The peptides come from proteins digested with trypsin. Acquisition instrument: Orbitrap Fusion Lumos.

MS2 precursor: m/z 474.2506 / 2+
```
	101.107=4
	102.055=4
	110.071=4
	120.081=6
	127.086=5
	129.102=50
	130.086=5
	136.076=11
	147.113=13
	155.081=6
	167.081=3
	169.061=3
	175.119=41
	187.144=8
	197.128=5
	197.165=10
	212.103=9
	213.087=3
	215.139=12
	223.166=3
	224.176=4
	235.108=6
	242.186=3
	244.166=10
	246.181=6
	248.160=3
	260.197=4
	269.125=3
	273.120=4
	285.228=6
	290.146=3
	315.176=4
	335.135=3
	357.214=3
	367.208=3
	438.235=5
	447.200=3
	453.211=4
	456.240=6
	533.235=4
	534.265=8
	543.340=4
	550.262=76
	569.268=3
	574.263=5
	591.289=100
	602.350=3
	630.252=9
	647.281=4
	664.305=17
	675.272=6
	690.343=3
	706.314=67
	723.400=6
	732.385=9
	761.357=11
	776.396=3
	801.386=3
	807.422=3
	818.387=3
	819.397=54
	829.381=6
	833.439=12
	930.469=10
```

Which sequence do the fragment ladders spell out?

The precursor's neutral mass is 946.487 Da, given m/z 474.2506 and charge 2+.

y ladder, starting at 19.018 for water plus a proton, read from the C-terminus:
y1 175.119: +156.101 = R
y2 290.146: +115.027 = D
y4 534.265: +244.119 = a mass that would fit F + P, or L/I + M
y5 591.289: +57.024 = G
y6 706.314: +115.025 = D
y7 819.397: +113.083 = L/I
Remaining mass between the last y ion and MH+: 128.10 = K

Series: b; read from: N-terminus; start: a proton (1.007):
b2 242.186: +241.179 = a mass that would fit K + L/I
b3 357.214: +115.028 = D

The steps fix KLDG[244.119 Da]DR, where a mass stands for residues that they leave open. Leu and Ile weigh the same, so both are written L.

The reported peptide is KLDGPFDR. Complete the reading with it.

The gap of 244.119 is PF, calculated 244.121.
The peptide's calculated mass is 946.487 Da.

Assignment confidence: 0.99
Fragment ions: 101.107: a1+; 120.081: imm F; 127.086: internal GP-CO; 155.081: internal GP; 175.119: y1+; 224.176: b2-H2O+; 242.186: b2+; 273.120: y2-NH3+; 290.146: y2+; 357.214: b3+; 534.265: y4+; 574.263: y5-NH3+; 591.289: y5+; 706.314: y6+; 801.386: y7-H2O+; 819.397: y7+